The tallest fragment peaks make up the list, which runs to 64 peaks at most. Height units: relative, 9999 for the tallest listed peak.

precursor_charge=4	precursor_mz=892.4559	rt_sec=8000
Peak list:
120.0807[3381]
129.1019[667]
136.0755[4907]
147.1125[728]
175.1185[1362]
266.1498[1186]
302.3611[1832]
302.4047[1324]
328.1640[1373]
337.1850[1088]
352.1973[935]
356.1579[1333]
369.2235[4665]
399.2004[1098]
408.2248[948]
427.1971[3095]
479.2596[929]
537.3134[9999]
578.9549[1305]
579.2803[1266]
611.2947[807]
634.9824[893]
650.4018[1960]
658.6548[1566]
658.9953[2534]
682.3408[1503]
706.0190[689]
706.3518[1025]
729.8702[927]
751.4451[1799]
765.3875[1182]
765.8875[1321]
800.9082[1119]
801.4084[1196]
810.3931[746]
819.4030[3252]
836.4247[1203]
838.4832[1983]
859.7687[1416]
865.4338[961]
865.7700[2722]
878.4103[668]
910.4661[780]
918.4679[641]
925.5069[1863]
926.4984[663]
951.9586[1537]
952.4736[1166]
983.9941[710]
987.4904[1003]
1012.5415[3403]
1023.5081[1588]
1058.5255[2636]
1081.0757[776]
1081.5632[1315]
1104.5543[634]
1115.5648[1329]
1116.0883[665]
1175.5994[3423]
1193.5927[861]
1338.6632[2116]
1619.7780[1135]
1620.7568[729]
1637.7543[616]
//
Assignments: y5 at 537.3134; immonium Y at 136.0755; y3 at 369.2235; y11 at 1175.5994; y10 at 1012.5415; immonium F at 120.0807; b16++ at 819.4030; b4-H2O at 427.1971; b22++ at 1058.5255; y12 at 1338.6632; y8 at 838.4832; y6 at 650.4018; y9 at 925.5069; y7 at 751.4451; y1 at 175.1185; b3-H2O at 356.1579; int(APP) at 266.1498; b16-H2O at 1619.7780; int(APPA) at 337.1850; b20++ at 987.4904; int(PPAAA) at 408.2248; y3-NH3 at 352.1973; int(PPAAAA) at 479.2596; b16-H2O++ at 810.3931; b16-H2O 13C at 1620.7568; y9 13C at 926.4984
Peptide: EPFAPSLGSAFHLPDAPPAAAALYYSSSTLPAPPR
Assignment confidence: 90%
Competing matches: n/a
Chemical formula: C166H244N40O48
Mass error: +1.8 ppm
Intensity explained: 58%
Backbone bonds with an ion: 13 of 34
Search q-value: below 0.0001
Neutral mass: 3565.794 Da
Order not fixed by the main ion series: E1-A16, P17-A20, P31-A32

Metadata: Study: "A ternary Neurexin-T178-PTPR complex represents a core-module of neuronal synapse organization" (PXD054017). Species in the dataset: Mus musculus and Rattus norvegicus. The sample: material: brain membrane fraction; treatment: none (input membranes); method: Q Exactive HF-X, HCD top25. Proteolytic enzyme: trypsin. Note that fragmentation was by HCD.